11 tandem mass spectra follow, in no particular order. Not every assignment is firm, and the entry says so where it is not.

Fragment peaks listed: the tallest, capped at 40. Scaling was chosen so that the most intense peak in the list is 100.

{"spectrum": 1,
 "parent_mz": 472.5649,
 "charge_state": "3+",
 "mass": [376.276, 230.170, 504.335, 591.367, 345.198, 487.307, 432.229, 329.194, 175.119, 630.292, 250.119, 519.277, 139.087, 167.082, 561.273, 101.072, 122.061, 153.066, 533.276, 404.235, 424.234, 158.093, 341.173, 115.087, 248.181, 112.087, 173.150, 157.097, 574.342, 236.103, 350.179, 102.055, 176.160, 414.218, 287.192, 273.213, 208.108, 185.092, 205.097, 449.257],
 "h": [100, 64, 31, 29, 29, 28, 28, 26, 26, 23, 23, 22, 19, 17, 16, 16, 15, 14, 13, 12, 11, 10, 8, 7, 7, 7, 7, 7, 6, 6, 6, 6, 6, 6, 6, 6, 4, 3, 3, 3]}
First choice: [TMT6plex]-DSES[Phospho]PSQK[TMT6plex]
Match confidence: 0.98
Mods: a TMT 6/10/11-plex tag on the N-terminus, phosphorylation on S4 and a TMT 6/10/11-plex tag on K8 | Cleavages seen: 6 of 7 | Organism: Homo sapiens | Precursor neutral mass: 1414.673 Da | Residues the ladder does not order: S4-P5
Matched peaks: 101.072: imm. Q, 102.055: imm. E, 157.097: int. PS-CO, 167.082: int. PS-H2O, 185.092: int. PS, 230.170: cleaved tag, 345.198: b1, 376.276: y1, 404.235: a2, 414.218: b2-H2O, 432.229: b2, 487.307: y2-NH3, 504.335: y2, 533.276: a3, 561.273: b3, 574.342: y3-NH3, 591.367: y3, 630.292: b4-H3PO4

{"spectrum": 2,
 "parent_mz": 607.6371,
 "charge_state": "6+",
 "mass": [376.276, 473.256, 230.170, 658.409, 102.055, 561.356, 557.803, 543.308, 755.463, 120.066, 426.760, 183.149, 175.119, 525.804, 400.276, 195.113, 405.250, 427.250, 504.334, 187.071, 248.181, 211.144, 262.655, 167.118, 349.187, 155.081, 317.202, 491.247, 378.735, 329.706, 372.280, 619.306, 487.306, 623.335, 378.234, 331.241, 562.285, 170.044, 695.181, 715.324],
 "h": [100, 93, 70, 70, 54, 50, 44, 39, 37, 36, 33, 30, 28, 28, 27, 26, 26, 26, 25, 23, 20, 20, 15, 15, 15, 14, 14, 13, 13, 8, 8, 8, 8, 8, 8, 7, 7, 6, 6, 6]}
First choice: none found
Precursor neutral mass: 3639.779 Da

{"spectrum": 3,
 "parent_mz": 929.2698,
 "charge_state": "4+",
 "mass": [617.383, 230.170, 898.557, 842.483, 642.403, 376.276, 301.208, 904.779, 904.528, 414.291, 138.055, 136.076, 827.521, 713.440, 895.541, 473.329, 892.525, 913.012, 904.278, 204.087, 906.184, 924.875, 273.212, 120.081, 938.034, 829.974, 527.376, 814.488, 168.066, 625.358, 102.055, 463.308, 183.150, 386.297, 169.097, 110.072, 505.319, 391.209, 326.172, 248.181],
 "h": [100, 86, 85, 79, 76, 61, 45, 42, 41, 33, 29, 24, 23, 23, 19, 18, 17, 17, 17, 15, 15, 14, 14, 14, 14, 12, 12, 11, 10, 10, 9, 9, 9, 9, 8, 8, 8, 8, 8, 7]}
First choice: [TMT6plex]-AILDAEPGPRPALQPS[Phospho]PSIRLPLDAPLPGSK[TMT6plex] as its M+2 isotope
Match confidence: 0.98
Mods: a TMT 6/10/11-plex tag on the N-terminus, phosphorylation on S16 and a TMT 6/10/11-plex tag on K31 | Cleavages seen: 15 of 30 | Organism: Homo sapiens | Precursor neutral mass: 3713.050 Da (M+2 peak) | Residues the ladder does not order: P7-G8, P9-R10, P11-Q14, P15-S16, P17-D24, P26-L27, P28-G29
Matched peaks: 102.055: imm. E, 169.097: int. PA, 230.170: cleaved tag, 273.212: a1, 301.208: b1, 326.172: int. PLD, 376.276: y1, 386.297: a2, 414.291: b2, 463.308: y2, 527.376: b3, 617.383: y4, 625.358: b10^2+, 642.403: b4, 713.440: b5, 814.488: a6, 827.521: y6, 829.974: b14^2+, 842.483: b6, 895.541: y15^2+, 898.557: y7, 904.278: p-H3PO4^4+, 904.528: p-H3PO4^4+ isotope, 904.779: p-H3PO4^4+ 2nd isotope, 906.184: y23^3+, 913.012: b16-H3PO4^2+

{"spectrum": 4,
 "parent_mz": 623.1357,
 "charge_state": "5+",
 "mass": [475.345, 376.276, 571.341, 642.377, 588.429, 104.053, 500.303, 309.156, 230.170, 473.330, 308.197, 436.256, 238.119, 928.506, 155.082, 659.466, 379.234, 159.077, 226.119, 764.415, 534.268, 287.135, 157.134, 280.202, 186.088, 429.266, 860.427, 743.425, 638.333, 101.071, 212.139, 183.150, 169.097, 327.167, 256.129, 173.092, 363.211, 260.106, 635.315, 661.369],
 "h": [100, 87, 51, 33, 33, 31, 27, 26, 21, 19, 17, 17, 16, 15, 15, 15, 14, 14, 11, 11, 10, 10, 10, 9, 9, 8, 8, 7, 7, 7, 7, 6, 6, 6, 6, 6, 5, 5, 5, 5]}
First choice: unidentified
Precursor neutral mass: 3110.642 Da

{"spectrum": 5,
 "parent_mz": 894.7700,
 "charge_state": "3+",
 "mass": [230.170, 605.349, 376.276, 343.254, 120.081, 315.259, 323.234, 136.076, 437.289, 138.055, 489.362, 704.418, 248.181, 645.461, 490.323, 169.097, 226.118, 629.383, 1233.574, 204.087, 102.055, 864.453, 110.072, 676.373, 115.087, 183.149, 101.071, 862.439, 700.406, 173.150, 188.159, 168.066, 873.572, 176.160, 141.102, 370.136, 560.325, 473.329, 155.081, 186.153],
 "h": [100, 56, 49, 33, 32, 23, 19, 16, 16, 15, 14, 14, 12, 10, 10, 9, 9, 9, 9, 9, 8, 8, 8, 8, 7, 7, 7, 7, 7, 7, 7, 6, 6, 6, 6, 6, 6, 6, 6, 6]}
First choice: [TMT6plex]-LFDVC[Carbamidomethyl]GS[Phospho]QDFESDLDRLK[TMT6plex]
Match confidence: 0.95
Mods: a TMT 6/10/11-plex tag on the N-terminus, carbamidomethylation on C5, phosphorylation on S7 and a TMT 6/10/11-plex tag on K18 | Cleavages seen: 10 of 17 | Organism: Homo sapiens | Precursor neutral mass: 2681.288 Da | Residues the ladder does not order: G6-D9, F10-D13, L14-D15
Matched peaks: 101.071: imm. Q, 102.055: imm. E, 120.081: imm. F, 230.170: cleaved tag, 315.259: a1, 323.234: y3^2+, 343.254: b1, 376.276: y1, 437.289: y5^2+, 489.362: y2, 490.323: b2, 605.349: b3, 645.461: y3, 676.373: y9^2+, 704.418: b4, 864.453: b5, 873.572: y5, 1233.574: b9-H3PO4

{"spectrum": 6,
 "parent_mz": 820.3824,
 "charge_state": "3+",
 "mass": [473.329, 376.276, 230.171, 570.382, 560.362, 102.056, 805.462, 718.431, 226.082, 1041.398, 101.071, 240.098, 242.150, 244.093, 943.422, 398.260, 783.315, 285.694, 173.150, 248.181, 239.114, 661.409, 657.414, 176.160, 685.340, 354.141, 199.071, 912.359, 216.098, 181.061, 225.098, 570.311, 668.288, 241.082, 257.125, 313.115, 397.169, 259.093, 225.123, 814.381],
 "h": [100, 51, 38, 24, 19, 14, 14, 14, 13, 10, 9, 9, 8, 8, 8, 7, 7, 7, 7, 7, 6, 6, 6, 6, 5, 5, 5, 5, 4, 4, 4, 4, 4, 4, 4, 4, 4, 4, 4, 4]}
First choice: [TMT6plex]-S[Phospho]VGDDEELQQNESGTSPK[TMT6plex] as its M+1 isotope
Match confidence: 0.85
Close rivals: [TMT6plex]-S[Phospho]VGDDEELQQN[Deamidated]ESGTSPK[TMT6plex] (prob. 0.05)
Mods: a TMT 6/10/11-plex tag on the N-terminus, phosphorylation on S1 and a TMT 6/10/11-plex tag on K18 | Cleavages seen: 11 of 17 | Organism: Homo sapiens | Precursor neutral mass: 2458.125 Da (M+1 peak) | Residues the ladder does not order: V2-D4, L8-E12
Matched peaks, assuming the first: 101.071: imm. Q, 102.056: imm. E, 216.098: int. NE-CO, 226.082: int. NE-H2O, 230.171: cleaved tag, 241.082: int. EE-H2O, 242.150: int. LQ, 244.093: int. NE, 257.125: int. QQ, 259.093: int. EE, 376.276: y1, 397.169: b1, 398.260: b2-H3PO4, 473.329: y2, 560.362: y3, 570.311: b4-H3PO4, 661.409: y4, 668.288: b4, 685.340: b5-H3PO4, 718.431: y5, 783.315: b5, 805.462: y6, 814.381: p-NH3^3+, 912.359: b6, 943.422: b7-H3PO4, 1041.398: b7

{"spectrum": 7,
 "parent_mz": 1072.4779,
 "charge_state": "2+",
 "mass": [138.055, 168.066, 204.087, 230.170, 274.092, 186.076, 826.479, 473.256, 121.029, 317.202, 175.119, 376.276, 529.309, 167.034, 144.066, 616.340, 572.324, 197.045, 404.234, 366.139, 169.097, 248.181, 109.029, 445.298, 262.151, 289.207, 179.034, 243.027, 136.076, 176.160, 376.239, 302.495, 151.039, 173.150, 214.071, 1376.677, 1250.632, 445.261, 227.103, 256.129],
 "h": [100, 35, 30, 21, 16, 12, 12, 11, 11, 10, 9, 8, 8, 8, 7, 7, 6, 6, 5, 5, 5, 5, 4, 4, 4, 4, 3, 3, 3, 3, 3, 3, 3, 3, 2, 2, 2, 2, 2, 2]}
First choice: [TMT6plex]-SSS[Phospho]VGS[Phospho]SSSYPISPAVSR
Match confidence: 0.70
Close rivals: [TMT6plex]-SSS[Phospho]VGSSS[Phospho]SYPISPAVSR (prob. 0.10); [TMT6plex]-SSS[Phospho]VGSS[Phospho]SSYPISPAVSR (prob. 0.05); [TMT6plex]-SSS[Phospho]VGSSSS[Phospho]YPISPAVSR (prob. 0.05)
Organism: Homo sapiens | Precursor neutral mass: 2142.941 Da
Matched peaks, assuming the first: 136.076: imm. Y, 175.119: y1, 230.170: cleaved tag, 256.129: int. SPA, 262.151: y2, 289.207: a1, 317.202: b1, 376.239: a2, 404.234: b2, 473.256: b3-H3PO4, 529.309: y5, 572.324: b4-H3PO4, 616.340: y6, 826.479: y8, 1250.632: y12, 1376.677: y14-H3PO4

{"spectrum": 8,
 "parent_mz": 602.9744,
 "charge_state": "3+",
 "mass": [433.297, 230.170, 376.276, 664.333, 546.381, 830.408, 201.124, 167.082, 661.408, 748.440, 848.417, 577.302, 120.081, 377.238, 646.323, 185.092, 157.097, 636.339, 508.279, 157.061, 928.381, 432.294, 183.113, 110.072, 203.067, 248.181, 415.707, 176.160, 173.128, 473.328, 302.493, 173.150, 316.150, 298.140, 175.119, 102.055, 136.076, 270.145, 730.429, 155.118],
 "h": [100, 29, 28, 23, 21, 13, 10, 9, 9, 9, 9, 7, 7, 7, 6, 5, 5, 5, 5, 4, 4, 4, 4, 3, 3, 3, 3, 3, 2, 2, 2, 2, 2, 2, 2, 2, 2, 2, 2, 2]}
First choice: [TMT6plex]-FMSS[Phospho]PSLSDLGK[TMT6plex]
Match confidence: 0.55
Close rivals: [TMT6plex]-FMS[Phospho]SPSLSDLGK[TMT6plex] (prob. 0.40)
Organism: Homo sapiens | Precursor neutral mass: 1805.901 Da
Matched peaks, assuming the first: 120.081: imm. F, 157.097: int. PS-CO, 167.082: int. PS-H2O, 173.128: int. SL-CO, 183.113: int. SL-H2O, 185.092: int. PS, 201.124: int. SL, 203.067: int. SD, 230.170: cleaved tag, 298.140: int. LSD-H2O, 316.150: int. LSD, 376.276: y1, 377.238: b1, 433.297: y2, 508.279: b2, 546.381: y3, 577.302: b3-H2O, 661.408: y4, 664.333: b4-H3PO4, 730.429: y5-H2O, 748.440: y5, 848.417: b6-H3PO4, 928.381: b6-H2O

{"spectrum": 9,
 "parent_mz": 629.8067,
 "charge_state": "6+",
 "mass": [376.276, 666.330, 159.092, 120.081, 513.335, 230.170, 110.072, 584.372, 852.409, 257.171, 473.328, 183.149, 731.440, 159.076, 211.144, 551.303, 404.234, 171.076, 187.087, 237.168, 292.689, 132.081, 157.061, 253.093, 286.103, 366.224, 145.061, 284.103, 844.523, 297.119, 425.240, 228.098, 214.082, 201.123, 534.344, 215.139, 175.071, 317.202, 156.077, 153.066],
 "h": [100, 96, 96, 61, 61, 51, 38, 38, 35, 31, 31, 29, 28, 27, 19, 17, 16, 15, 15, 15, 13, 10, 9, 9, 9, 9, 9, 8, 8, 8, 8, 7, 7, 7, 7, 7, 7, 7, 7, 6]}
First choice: unassigned
Precursor neutral mass: 3772.797 Da

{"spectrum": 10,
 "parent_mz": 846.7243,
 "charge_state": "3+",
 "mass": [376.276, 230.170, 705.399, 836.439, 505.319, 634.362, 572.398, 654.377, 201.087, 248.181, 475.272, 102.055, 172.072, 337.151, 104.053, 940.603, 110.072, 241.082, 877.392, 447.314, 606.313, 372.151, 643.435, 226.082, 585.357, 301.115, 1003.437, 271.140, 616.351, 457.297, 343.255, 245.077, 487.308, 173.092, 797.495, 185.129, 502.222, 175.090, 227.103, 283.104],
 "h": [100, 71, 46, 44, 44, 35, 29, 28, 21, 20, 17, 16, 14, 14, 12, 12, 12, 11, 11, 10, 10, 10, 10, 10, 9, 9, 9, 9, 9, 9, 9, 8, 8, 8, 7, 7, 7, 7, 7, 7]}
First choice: no peptide assigned
Precursor neutral mass: 2537.151 Da

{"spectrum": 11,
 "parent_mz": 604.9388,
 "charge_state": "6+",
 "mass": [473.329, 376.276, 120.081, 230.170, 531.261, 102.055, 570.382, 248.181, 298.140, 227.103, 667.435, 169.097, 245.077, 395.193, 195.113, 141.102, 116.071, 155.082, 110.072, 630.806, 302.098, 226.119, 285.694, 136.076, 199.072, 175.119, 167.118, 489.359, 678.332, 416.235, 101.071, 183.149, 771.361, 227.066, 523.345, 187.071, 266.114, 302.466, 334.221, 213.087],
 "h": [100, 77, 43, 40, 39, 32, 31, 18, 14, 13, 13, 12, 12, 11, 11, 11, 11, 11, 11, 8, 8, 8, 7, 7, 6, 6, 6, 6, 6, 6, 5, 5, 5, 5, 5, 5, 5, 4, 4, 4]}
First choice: no reliable match
Precursor neutral mass: 3623.589 Da

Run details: Sample origin: Homo sapiens. Instrument used: Q Exactive.